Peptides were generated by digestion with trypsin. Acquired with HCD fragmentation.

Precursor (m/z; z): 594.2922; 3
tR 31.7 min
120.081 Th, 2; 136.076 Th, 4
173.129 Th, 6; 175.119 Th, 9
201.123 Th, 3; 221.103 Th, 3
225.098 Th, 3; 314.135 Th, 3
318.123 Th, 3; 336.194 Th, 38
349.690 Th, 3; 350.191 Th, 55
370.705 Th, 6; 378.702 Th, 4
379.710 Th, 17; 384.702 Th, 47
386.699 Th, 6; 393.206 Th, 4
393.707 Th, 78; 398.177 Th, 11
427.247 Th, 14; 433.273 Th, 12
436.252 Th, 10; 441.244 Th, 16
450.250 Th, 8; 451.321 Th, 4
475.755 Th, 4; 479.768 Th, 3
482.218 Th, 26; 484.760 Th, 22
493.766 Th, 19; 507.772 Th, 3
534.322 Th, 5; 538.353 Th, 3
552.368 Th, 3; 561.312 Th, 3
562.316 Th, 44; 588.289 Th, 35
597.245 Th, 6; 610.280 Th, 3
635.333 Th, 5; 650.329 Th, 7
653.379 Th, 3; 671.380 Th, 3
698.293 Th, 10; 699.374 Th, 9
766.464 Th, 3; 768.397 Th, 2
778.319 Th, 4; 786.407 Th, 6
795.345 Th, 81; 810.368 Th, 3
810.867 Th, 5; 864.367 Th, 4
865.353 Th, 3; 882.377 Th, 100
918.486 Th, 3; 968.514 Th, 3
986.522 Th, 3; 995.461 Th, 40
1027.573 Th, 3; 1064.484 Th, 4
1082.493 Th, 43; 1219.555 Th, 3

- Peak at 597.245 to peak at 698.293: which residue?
  The separation is 101.048, consistent with threonine (T) at residue mass 101.048.

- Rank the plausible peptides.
  (tmtpro)-QEHSISPTDFC(cam)R
Reliability: near certain, 99%

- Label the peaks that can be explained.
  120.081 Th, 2 Imm-F; 136.076 Th, 4 ?
173.129 Th, 6 internal SI-CO; 175.119 Th, 9 y1
201.123 Th, 3 internal SI; 221.103 Th, 3 ?
225.098 Th, 3 internal HS; 314.135 Th, 3 internal PTD
318.123 Th, 3 y2-NH3; 336.194 Th, 38 ?
349.690 Th, 3 ?; 350.191 Th, 55 b3 2+
370.705 Th, 6 ?; 378.702 Th, 4 ?
379.710 Th, 17 ?; 384.702 Th, 47 b4-H2O 2+
386.699 Th, 6 ?; 393.206 Th, 4 ?
393.707 Th, 78 b4 2+; 398.177 Th, 11 y6 2+
427.247 Th, 14 ?; 433.273 Th, 12 b1
436.252 Th, 10 ?; 441.244 Th, 16 b5-H2O 2+
450.250 Th, 8 b5 2+; 451.321 Th, 4 ?
475.755 Th, 4 ?; 479.768 Th, 3 ?
482.218 Th, 26 y3; 484.760 Th, 22 b6-H2O 2+
493.766 Th, 19 b6 2+; 507.772 Th, 3 ?
534.322 Th, 5 a2; 538.353 Th, 3 ?
552.368 Th, 3 ?; 561.312 Th, 3 ?
562.316 Th, 44 b2; 588.289 Th, 35 precursor-H2O 3+
597.245 Th, 6 y4; 610.280 Th, 3 y10 2+
635.333 Th, 5 ?; 650.329 Th, 7 b9 2+
653.379 Th, 3 ?; 671.380 Th, 3 a3
698.293 Th, 10 y5; 699.374 Th, 9 b3
766.464 Th, 3 ?; 768.397 Th, 2 b4-H2O
778.319 Th, 4 y6-NH3; 786.407 Th, 6 b4
795.345 Th, 81 y6; 810.368 Th, 3 ?
810.867 Th, 5 ?; 864.367 Th, 4 y7-H2O
865.353 Th, 3 y7-NH3; 882.377 Th, 100 y7
918.486 Th, 3 ?; 968.514 Th, 3 b6-H2O
986.522 Th, 3 b6; 995.461 Th, 40 y8
1027.573 Th, 3 ?; 1064.484 Th, 4 y9-H2O
1082.493 Th, 43 y9; 1219.555 Th, 3 y10

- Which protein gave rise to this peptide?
  Mitochondrial Rho GTPase 1 (Rhot1, Q8BG51), residues 549 to 560.

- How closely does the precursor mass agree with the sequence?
  From the calculated m/z, 594.2918, an error of +0.7 ppm follows.

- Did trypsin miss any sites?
  Zero missed sites.